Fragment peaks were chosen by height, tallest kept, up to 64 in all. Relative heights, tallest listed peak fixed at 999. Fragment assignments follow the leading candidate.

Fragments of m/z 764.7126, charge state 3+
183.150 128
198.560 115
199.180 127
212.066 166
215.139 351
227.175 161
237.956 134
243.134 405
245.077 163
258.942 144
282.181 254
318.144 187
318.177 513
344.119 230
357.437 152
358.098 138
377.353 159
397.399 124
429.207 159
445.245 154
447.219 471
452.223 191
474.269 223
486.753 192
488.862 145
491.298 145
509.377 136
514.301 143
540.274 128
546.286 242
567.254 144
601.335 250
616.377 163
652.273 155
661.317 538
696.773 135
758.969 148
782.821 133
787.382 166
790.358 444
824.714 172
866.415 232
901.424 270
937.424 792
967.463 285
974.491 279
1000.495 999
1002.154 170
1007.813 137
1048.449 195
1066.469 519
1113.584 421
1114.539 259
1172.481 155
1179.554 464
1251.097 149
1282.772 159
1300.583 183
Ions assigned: y4 at 318.177 | y5 at 447.219 | y6 at 546.286 | y7 at 661.317 | y8 at 790.358 | y9 at 937.424 | y10 at 1066.469 | y11 at 1179.554 | b2 at 243.134 | b7 at 787.382 | b9 at 901.424 | b10 at 1000.495 | b11 at 1113.584 | y5-H2O at 429.207 | y10-H2O at 1048.449 | a2 at 215.139 | int IL-CO at 199.180 | int IL at 227.175 | int ED at 245.077
Likeliest peptide: IEEDKATGGVILEFEDVEGGGK
Confidence in the match: high
Modified residues: none | Monoisotopic mass: 2291.1169 Da | Mass error: -0.4 ppm | Explained intensity: 52% | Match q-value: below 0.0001 | Organism: Chlorobaculum tepidum | Measured neutral mass: 2291.116 Da | Residues the ladder does not order: I1-E2, E3-T7, G19-K22

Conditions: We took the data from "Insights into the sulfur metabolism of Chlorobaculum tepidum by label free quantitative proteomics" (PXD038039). The material is from Chlorobaculum tepidum TLS. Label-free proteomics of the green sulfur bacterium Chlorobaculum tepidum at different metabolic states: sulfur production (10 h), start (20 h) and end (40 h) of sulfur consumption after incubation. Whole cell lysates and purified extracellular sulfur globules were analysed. Conditions of this sample: material: whole cell lysate; time: 40 hours post incubation. The digestion used trypsin. The method of fragmentation was HCD.